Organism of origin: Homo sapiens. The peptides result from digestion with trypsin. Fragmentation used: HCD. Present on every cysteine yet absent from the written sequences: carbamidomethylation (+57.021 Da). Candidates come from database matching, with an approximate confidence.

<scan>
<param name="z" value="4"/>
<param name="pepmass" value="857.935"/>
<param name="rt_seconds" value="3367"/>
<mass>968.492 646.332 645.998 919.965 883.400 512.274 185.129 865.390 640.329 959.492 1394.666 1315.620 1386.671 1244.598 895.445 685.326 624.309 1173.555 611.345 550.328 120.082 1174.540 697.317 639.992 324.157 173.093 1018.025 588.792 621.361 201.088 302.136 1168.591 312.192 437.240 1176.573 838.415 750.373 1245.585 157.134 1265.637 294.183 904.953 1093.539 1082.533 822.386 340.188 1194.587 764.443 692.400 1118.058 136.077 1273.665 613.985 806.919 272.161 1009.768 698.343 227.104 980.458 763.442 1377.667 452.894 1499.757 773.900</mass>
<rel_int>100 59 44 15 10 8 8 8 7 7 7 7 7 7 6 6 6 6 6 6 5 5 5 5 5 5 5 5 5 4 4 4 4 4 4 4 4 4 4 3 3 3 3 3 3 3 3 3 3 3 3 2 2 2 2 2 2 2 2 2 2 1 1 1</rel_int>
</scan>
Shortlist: {"LASFYDWPLTAEVPPELLAAAGFFHTGHQDK": "99%"}
Modified residues: none
Monoisotopic mass: 3427.6877 Da
Share of listed intensity explained: 86%
Cleavages seen: 19 of 30
Source protein: Baculoviral IAP repeat-containing protein 7 (BIRC7, Q96CA5)
Protein positions: 91-121
Taxon: Homo sapiens
Observed mass: 3427.711 Da
Residues the ladder does not order: L1-A2, F4-D6, P15-E16, G22-F24, T26-K31
Marked peaks:
m/z 120.082: imm. F
m/z 136.077: imm. Y
m/z 157.134: a(2)
m/z 173.093: internal-TA
m/z 185.129: b(2)
m/z 201.088: internal-AE
m/z 227.104: internal-PE
m/z 272.161: b(3)
m/z 294.183: internal-VPP
m/z 302.136: internal-TAE
m/z 312.192: internal-PLT
m/z 324.157: internal-PPE
m/z 340.188: internal-PEL
m/z 437.240: internal-PPEL
m/z 512.274: internal-PLTAE
m/z 550.328: internal-PPELL
m/z 611.345: internal-PLTAEV
m/z 621.361: internal-PPELLA
m/z 645.998: y(18)^3
m/z 646.332: y(18)^3 M+1
m/z 685.326: y(6)
m/z 697.317: b(6)
m/z 750.373: y(14)^2
m/z 806.919: y(15)^2
m/z 822.386: y(7)
m/z 865.390: b(7)-H2O
m/z 883.400: b(7)
m/z 919.965: y(17)^2
m/z 959.492: y(18)-H2O^2
m/z 968.492: y(18)^2
m/z 980.458: b(8)
m/z 1018.025: y(19)^2
m/z 1093.539: b(9)
m/z 1118.058: y(21)^2
m/z 1168.591: y(22)^2
m/z 1173.555: y(10)
m/z 1176.573: b(10)-H2O
m/z 1194.587: b(10)
m/z 1244.598: y(11)
m/z 1265.637: b(11)
m/z 1273.665: y(24)^2
m/z 1315.620: y(12)
m/z 1386.671: y(13)
m/z 1394.666: b(12)
m/z 1499.757: y(14)